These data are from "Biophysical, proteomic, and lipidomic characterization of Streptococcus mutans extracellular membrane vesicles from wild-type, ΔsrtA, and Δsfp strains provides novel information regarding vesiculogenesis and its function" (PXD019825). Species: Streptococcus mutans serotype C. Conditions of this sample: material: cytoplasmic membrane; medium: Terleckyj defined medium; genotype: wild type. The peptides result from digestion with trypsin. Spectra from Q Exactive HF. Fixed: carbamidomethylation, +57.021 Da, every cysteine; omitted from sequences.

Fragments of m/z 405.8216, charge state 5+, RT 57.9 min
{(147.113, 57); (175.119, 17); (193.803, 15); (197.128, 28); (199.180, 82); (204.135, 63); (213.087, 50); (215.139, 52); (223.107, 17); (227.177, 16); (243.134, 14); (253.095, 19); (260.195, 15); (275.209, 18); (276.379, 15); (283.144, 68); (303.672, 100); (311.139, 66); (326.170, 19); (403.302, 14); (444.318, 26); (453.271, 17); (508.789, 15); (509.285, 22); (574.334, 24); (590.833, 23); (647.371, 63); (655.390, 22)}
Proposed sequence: YFPDLEIIELHHDKKK
Assignment confidence: probable, 90%
Theoretical neutral mass: 2024.0731 Da; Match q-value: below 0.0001; Protein match: 4-hydroxy-tetrahydrodipicolinate reductase (dapB, Q8DUL9); Taxon: Streptococcus mutans; Residues the ladder does not order: Y1-F2, P3-I7, I8-E9, L10-H11, H12-D13
Assigned peaks: 147.113 -> y1; 275.209 -> y2; 283.144 -> a2; 311.139 -> b2; 326.170 -> internal PDL; 403.302 -> y3; 453.271 -> y7 2+; 508.789 -> y8-H2O 2+; 509.285 -> y8-NH3 2+; 574.334 -> y9 2+; 655.390 -> y5